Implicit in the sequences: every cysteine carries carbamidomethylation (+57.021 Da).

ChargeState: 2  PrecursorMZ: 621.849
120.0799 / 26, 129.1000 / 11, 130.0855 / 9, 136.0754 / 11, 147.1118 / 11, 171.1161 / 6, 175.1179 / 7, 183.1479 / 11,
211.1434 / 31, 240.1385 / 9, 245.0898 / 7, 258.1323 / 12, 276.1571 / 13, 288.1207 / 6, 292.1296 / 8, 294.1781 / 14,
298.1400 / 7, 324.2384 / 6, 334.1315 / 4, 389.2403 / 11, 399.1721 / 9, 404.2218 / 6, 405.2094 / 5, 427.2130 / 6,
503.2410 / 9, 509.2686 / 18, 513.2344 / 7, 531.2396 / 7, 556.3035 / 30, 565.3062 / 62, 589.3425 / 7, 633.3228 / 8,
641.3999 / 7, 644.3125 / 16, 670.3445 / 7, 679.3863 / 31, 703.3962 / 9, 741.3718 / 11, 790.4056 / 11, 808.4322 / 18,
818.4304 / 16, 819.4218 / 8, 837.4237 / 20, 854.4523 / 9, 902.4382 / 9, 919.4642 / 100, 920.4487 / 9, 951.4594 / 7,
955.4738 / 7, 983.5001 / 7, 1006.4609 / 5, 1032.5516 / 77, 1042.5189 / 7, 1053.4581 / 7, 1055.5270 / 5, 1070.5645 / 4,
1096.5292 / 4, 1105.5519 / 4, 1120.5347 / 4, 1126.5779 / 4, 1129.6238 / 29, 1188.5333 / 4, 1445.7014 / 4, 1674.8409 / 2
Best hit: IPLTDNSLIEK (confidence 0.99)
Mods: none; Molecular formula: C55H95N13O19; Monoisotopic mass: 1241.6867 Da; Backbone bonds with an ion: 9 of 10; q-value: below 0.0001; Protein: Large ribosomal subunit protein uL30 (LOC109105946, A0A8C2H4Q8); Order not fixed by the main ion series: N6-S7
Interpreted peaks:
919.4642 → y8
1032.5516 → y9
565.3062 → y10²⁺
211.1434 → b2
556.3035 → y10-H2O²⁺
1129.6238 → y10
837.4237 → b8-NH3
818.4304 → y7
276.1571 → y2
129.1000 → y1-H2O
183.1479 → a2
147.1118 → y1
389.2403 → y3
741.3718 → b7
130.0855 → y1-NH3
854.4523 → b8
703.3962 → y6
902.4382 → y8-NH3

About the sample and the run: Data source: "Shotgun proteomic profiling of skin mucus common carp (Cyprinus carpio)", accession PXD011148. The sample derives from Cyprinus carpio. Recorded for this sample: material: skin mucus; treatment: Ichthyophthirius multifiliis exposure by cohabitation; time: 9 days post-exposure; group: exposed 9 days. The proteins underwent trypsin digestion. Recorded on TripleTOF 5600.